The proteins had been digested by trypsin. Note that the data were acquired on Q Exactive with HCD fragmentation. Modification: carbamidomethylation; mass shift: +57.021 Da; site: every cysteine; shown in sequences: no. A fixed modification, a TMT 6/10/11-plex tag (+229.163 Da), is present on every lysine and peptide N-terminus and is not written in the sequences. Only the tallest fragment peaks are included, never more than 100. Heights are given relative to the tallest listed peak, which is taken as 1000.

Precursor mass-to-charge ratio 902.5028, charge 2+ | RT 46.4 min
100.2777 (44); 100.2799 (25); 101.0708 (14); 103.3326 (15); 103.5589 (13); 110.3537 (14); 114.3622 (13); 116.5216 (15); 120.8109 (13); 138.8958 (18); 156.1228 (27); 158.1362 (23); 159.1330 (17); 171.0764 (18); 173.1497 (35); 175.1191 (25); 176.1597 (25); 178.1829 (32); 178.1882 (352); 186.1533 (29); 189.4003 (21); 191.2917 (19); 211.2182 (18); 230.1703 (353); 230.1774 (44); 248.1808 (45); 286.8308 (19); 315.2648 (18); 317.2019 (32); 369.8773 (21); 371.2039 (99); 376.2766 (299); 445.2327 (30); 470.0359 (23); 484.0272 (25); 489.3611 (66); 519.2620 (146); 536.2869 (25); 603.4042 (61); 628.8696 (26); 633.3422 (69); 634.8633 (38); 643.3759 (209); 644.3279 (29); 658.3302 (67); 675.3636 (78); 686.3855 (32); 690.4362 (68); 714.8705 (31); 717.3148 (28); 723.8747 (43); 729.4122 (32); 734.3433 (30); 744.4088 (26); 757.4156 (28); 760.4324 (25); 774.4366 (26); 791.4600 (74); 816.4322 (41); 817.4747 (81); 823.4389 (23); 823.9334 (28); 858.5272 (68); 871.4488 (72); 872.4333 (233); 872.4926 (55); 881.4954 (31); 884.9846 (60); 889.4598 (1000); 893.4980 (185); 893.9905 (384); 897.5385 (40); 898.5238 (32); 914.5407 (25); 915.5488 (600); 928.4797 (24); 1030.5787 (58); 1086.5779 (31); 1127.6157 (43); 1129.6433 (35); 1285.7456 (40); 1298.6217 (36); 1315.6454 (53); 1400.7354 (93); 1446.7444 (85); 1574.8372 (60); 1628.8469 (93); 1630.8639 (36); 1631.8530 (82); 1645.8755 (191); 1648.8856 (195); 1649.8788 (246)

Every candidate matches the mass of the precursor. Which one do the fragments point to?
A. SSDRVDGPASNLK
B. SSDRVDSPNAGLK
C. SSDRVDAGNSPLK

Answer: A
Compare the matched b and y ions: 20 for A, 17 for B and 17 for C.

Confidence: 0.99
Assignments: 230.1703: whole tag | 317.2019: b(1) | 371.2039: int DRV | 376.2766: y(1) | 445.2327: b(6)++ | 489.3611: y(2) | 519.2620: b(3) | 603.4042: y(3) | 634.8633: y(10)-NH3++ | 643.3759: y(10)++ | 658.3302: b(11)++ | 675.3636: b(4) | 690.4362: y(4) | 714.8705: b(12)++ | 744.4088: y(12)++ | 774.4366: b(5) | 858.5272: y(6) | 871.4488: b(6)-H2O | 872.4333: b(6)-NH3 | 889.4598: b(6) | 893.4980: parent-H2O++ | 893.9905: parent-NH3++ | 897.5385: y(7)-H2O | 898.5238: y(7)-NH3 | 915.5488: y(7) | 928.4797: b(7)-H2O | 1030.5787: y(8) | 1129.6433: y(9) | 1285.7456: y(10) | 1298.6217: b(11)-NH3 | 1315.6454: b(11)